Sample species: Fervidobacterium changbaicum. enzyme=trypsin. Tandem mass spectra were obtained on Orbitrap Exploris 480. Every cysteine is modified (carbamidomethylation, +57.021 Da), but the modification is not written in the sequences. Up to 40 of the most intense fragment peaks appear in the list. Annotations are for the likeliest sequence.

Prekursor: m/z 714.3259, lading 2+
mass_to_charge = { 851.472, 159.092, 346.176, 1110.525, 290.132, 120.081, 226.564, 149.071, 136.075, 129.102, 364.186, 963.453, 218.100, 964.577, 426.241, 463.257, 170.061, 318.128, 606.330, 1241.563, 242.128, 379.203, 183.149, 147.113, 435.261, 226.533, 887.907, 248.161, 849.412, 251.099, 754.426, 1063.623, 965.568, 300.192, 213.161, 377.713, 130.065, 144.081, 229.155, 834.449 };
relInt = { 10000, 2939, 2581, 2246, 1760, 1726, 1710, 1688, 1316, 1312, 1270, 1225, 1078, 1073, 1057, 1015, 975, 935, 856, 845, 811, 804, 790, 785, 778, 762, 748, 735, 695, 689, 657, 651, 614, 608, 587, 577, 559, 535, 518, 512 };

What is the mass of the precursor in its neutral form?
Taking the proton mass 1.00728 off the m/z and then multiplying by 2 gives 1426.637 Da.

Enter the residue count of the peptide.
The peptide has 12 residues.

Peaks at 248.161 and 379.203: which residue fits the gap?
Gap 131.042: methionine (M), residue mass 131.040.

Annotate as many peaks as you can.
147.113 → y1
248.161 → y2
379.203 → y3
606.330 → y6
849.412 → y8
963.453 → y9
1110.525 → y10
1241.563 → y11
318.128 → b2
129.102 → y1-H2O
290.132 → a2
120.081 → Imm-F
159.092 → Imm-W

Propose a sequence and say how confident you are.
WMFNDQGGIMTK, firm
Probably co-isolated: YSIVIPPPNITGR/2 at m/z 713.91, with b3 364.186, b4 463.257, y7 754.426, y8 851.472, y10 1063.623